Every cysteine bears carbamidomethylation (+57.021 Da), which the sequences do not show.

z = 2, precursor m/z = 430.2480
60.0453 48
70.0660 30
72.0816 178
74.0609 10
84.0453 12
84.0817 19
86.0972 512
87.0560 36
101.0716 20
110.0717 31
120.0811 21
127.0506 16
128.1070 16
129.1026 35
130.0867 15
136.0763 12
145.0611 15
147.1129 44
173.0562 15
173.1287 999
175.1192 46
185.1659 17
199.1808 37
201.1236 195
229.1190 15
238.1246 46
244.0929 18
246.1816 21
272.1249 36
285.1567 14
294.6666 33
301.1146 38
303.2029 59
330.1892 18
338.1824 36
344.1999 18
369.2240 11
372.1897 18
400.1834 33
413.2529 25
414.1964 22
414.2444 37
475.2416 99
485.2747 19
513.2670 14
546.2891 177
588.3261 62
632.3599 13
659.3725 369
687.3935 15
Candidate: SLIDQGVK
Confidence: 99%
Mods: none
Molecular formula: C37H66N10O13
Precursor mass error: +0.4 ppm
Measured neutral mass: 858.481 Da
Order taken from the database: S1-L2, D4-Q5
Peak identities:
60.0453 48 a1
70.0660 30 none
72.0816 178 imm. V
74.0609 10 none
84.0453 12 imm. Q-NH3
84.0817 19 imm. K-NH3
86.0972 512 imm. L/I
87.0560 36 none
101.0716 20 imm. Q
110.0717 31 none
120.0811 21 none
127.0506 16 none
128.1070 16 none
129.1026 35 y1-H2O
130.0867 15 y1-NH3
136.0763 12 none
145.0611 15 none
147.1129 44 y1
173.0562 15 none
173.1287 999 a2
175.1192 46 none
185.1659 17 none
199.1808 37 none
201.1236 195 b2
229.1190 15 int(ID)
238.1246 46 none
244.0929 18 int(DQ)
246.1816 21 y2
272.1249 36 none
285.1567 14 int(QGV)
294.6666 33 none
301.1146 38 int(DQG)
303.2029 59 y3
330.1892 18 y6 2+
338.1824 36 none
344.1999 18 none
369.2240 11 none
372.1897 18 none
400.1834 33 int(DQGV)
413.2529 25 y4-H2O
414.1964 22 int(IDQG)
414.2444 37 none
475.2416 99 none
485.2747 19 none
513.2670 14 none
546.2891 177 y5
588.3261 62 none
632.3599 13 none
659.3725 369 y6
687.3935 15 none

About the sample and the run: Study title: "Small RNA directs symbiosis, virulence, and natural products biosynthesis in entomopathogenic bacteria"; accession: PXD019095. The sample is from Photorhabdus laumondii. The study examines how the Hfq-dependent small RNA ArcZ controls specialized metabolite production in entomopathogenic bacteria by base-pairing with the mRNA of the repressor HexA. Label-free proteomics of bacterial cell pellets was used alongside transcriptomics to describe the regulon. Digestion was done with trypsin. The instrument in this experiment was Q Exactive.